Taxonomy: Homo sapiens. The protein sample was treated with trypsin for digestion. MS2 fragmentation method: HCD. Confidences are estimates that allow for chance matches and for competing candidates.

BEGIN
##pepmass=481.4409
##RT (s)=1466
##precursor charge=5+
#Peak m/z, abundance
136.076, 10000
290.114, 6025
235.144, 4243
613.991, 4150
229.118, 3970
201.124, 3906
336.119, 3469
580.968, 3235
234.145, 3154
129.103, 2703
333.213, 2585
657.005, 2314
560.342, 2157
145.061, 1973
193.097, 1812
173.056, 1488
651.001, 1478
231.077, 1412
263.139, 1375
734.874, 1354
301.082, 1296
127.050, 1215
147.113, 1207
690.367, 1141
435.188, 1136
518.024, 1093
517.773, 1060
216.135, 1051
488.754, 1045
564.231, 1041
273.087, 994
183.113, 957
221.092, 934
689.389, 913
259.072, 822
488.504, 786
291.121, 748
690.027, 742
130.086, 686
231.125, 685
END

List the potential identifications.
DGYVEVSGKHEEKQQEGGIVSK (secure)

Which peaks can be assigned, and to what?
y1 at 147.113; y2 at 234.145; y3 at 333.213; y6 at 560.342; y7 at 689.389; y13^2 at 734.874; y16^3 at 580.968; y17^3 at 613.991; y18^3 at 657.005; y19^3 at 690.027; b2 at 173.056; b3 at 336.119; b4 at 435.188; b5 at 564.231; y1-H2O at 129.103; y1-NH3 at 130.086; y2-H2O at 216.135; a2 at 145.061; GY-CO internal at 193.097; VE-CO internal at 201.124; GY internal at 221.092; VE internal at 229.118; YV-CO internal at 235.144; YV internal at 263.139; immonium Y at 136.076; y19^3 isotope at 690.367

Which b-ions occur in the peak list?
b2, b3, b4 and b5.

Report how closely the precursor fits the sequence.
With a calculated m/z of 481.4416, the error comes to -1.4 ppm.

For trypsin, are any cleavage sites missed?
Yes: after K9 and K13 (2 in all).

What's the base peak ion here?
m/z 136.076 represents immonium Y, namely the immonium ion of tyrosine.